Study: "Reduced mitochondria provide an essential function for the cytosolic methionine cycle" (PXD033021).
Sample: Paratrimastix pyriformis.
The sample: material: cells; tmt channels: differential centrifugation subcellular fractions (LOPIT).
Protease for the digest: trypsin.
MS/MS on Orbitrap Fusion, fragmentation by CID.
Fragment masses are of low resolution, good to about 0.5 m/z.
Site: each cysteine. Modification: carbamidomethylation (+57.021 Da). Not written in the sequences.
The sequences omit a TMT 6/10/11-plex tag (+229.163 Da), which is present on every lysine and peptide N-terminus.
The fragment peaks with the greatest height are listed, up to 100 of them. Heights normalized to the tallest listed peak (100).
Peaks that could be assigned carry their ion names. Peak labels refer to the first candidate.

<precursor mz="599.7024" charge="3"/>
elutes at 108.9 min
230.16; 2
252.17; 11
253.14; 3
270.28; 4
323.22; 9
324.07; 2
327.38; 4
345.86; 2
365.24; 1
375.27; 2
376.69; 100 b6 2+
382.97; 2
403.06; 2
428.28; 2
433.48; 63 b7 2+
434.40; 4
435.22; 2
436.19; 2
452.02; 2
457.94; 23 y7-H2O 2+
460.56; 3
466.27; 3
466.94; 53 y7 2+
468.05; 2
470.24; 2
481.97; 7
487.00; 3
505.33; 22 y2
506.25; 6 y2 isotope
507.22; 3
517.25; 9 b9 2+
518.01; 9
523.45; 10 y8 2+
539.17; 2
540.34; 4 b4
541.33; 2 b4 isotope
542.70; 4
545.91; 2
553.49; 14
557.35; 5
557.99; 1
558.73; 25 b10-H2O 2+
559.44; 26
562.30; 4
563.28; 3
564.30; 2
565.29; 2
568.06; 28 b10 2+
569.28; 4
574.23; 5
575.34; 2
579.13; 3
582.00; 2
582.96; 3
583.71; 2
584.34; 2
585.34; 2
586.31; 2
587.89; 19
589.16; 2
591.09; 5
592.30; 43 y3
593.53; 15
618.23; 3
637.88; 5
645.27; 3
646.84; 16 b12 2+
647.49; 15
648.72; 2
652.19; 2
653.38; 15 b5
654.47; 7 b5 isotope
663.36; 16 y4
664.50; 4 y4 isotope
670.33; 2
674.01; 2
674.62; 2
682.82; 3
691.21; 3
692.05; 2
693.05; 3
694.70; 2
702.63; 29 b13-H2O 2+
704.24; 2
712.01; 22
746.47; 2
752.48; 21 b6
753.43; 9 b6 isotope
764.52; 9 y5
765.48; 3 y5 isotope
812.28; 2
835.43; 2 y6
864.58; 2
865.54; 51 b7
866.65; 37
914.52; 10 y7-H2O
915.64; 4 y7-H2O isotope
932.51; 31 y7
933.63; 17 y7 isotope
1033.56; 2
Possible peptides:
  APAALVLPATASEK, 99%
PTMs: only the fixed ones | Formula: C76[13C]8H143N17[15N]2O23 | Theoretical neutral mass: 1796.0813 Da | Matched intensity: 65% | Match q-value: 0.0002 | Protein match: Dynein heavy chain, cytoplasmic (PAPYR_1884, A0ABQ8UVI2) | Position in protein: 676-689 | Residues the ladder does not order: A1-A4, E13-K14